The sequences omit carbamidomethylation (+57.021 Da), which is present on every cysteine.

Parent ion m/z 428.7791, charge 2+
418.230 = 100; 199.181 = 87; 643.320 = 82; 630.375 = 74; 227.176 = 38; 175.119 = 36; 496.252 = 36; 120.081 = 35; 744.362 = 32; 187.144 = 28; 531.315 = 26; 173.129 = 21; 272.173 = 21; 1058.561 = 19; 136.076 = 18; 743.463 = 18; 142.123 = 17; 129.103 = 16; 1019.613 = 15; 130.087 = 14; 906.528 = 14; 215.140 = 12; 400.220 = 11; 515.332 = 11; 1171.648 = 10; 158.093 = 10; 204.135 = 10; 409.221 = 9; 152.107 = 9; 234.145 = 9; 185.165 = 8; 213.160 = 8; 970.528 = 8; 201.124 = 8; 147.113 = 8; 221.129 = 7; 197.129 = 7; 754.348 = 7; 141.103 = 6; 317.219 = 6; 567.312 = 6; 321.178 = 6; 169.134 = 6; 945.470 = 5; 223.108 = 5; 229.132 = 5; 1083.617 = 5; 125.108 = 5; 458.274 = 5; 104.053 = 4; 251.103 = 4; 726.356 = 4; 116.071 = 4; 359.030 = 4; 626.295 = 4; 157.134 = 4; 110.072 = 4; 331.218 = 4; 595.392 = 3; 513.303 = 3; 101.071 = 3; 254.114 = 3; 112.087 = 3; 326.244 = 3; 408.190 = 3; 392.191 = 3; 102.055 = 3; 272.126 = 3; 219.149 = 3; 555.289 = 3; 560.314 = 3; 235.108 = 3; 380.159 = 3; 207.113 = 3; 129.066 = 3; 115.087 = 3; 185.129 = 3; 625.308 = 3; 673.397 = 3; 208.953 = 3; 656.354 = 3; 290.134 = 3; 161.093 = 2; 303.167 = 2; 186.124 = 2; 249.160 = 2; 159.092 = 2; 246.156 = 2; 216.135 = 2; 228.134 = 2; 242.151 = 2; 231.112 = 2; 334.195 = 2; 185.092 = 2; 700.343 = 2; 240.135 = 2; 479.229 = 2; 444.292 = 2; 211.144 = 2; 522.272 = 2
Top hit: ILVLPSSK
Est. probability: 99%
Lower-ranked matches: none
PTMs: none
Chemical formula: C40H73N9O11
Explained intensity: 32%
Bond coverage: 7 of 7
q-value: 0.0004
Protein: glucose-6-phosphate 1-epimerase (Tb04.2L9.540, Q581U5)
Protein's organism: Trypanosoma brucei
Precursor neutral mass: 855.544 Da
Peak identities:
m/z 147.113: y_1
m/z 234.145: y_2
m/z 321.178: y_3
m/z 418.230: y_4
m/z 531.315: y_5
m/z 743.463: y_7
m/z 227.176: b_2
m/z 326.244: b_3
m/z 129.103: y_1-H2O
m/z 130.087: y_1-NH3
m/z 216.135: y_2-H2O
m/z 303.167: y_3-H2O
m/z 400.220: y_4-H2O
m/z 513.303: y_5-H2O
m/z 199.181: a_2
m/z 254.114: PSS-H2O internal
m/z 272.126: PSS internal

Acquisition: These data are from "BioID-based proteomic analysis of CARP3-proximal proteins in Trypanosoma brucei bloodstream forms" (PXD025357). The sample under study is from Trypanosoma brucei. Sample details: material: cells; time: bloodstream form. The digest was prepared with trypsin. Spectra from Q Exactive. Fragments with a clear isotope pattern were recalculated as singly charged ions.